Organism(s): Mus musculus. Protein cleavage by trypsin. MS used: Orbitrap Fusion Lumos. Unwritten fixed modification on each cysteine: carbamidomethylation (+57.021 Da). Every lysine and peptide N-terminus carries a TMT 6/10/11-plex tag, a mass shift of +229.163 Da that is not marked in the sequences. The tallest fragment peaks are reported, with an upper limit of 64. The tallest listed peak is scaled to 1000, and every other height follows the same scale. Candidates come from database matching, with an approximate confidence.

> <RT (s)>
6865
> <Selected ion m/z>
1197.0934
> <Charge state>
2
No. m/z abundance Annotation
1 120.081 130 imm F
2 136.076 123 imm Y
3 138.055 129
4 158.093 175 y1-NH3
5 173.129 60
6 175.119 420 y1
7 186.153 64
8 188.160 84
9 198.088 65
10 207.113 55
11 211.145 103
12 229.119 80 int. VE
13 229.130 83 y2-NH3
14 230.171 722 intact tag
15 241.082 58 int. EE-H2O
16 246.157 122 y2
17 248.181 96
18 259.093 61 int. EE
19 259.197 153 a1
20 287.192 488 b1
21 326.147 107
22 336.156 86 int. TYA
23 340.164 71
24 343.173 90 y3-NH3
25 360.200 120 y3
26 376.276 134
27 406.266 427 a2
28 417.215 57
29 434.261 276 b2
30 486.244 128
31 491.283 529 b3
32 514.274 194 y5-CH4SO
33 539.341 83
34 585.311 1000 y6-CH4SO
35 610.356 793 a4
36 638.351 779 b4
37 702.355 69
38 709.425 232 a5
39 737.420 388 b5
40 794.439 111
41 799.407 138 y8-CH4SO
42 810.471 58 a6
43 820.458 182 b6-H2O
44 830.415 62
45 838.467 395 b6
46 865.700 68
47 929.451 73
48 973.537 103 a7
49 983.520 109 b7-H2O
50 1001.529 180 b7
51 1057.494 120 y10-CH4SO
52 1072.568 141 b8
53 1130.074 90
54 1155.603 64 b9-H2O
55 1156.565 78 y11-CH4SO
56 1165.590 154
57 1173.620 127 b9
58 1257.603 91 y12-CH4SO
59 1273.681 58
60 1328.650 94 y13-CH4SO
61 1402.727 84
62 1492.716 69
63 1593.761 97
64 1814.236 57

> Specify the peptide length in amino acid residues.
20 residues long.

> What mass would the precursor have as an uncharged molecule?
With 1.00728 as the proton mass, (m/z − 1.00728) × 2 = 2392.172 Da.

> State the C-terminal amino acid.
Arginine, i.e. R.

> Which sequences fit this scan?
1) GFGFVTYATVEEVDAAM(ox)NAR, 99%

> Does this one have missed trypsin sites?
No missed sites.

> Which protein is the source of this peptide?
Heterogeneous nuclear ribonucleoprotein A1 (Hnrnpa1, P49312), residues 56 to 75.

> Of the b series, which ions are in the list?
b1, b2, b3, b4, b5, b6, b7, b8 and b9.

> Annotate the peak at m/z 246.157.
m/z 246.157 corresponds to y2, i.e. the last 2 residues (AR), charge 1+.